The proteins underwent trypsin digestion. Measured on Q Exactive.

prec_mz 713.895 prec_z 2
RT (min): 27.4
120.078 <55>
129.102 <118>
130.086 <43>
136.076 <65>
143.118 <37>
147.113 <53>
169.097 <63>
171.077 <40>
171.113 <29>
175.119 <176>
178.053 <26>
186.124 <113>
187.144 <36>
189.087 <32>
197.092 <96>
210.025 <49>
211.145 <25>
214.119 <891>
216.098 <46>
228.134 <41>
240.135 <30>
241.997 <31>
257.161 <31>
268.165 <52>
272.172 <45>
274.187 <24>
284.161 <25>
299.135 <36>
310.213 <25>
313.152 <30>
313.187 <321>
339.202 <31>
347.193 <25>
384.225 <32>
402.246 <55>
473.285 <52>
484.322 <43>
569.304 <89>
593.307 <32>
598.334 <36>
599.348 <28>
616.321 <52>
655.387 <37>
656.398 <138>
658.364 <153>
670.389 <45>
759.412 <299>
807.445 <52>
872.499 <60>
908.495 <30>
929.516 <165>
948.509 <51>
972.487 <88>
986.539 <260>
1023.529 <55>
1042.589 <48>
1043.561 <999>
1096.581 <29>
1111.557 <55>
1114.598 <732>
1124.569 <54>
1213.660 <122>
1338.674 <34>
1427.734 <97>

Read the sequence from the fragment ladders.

For precursor m/z 713.895 and charge 2+: neutral mass 1425.775 Da.

The y ladder begins at 19.018 (water plus a proton) and is read from the C-terminus:
y1 175.119: +156.101 = R
y2 274.187: +99.068 = V
y? 402.246: +128.059 = a gap that could be Q, or A + G
y? 473.285: +71.039 = A
y? 658.364: +185.079 = a gap that could be A + N, or G + Q
y? 759.412: +101.048 = T
y? 872.499: +113.087 = L/I
y? 929.516: +57.017 = G
y? 986.539: +57.023 = G
y? 1043.561: +57.022 = G
y? 1114.598: +71.037 = A
y? 1213.660: +99.062 = V
Remaining mass between the last y ion and MH+: 213.12 = a gap that could be G + R, or N + V

b-ion series, N-terminus onward, starting at 1.007 (a proton):
b2 214.119: +213.112 = a gap that could be G + R, or N + V
b3 313.187: +99.068 = V
b4 384.225: +71.038 = A

These steps get as far as [213.112]VAGGGLT[185.079]A[128.059]VR, leaving the gaps open. L = Leu or Ile.

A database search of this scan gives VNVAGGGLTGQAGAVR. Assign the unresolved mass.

The gap of 213.112 is VN, calculated 213.111.
The gap of 185.079 is GQ, calculated 185.080.
The gap of 128.059 is GA, calculated 128.059.
The whole peptide comes to 1425.769 Da, against 1425.775 measured.

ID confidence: high, 99%
Fragment assignments:
1043.561  y12
214.119  b2
1114.598  y13
313.187  b3
759.412  y8
986.539  y11
175.119  y1
929.516  y10
658.364  y7
1213.660  y14
186.124  a2
197.092  b2-NH3
872.499  y9
402.246  y4
473.285  y5
228.134  internal VAG
143.118  internal VA-CO
598.334  y14-H2O++
384.225  b4
257.161  y2-NH3
1096.581  y13-H2O
171.113  internal VA
274.187  y2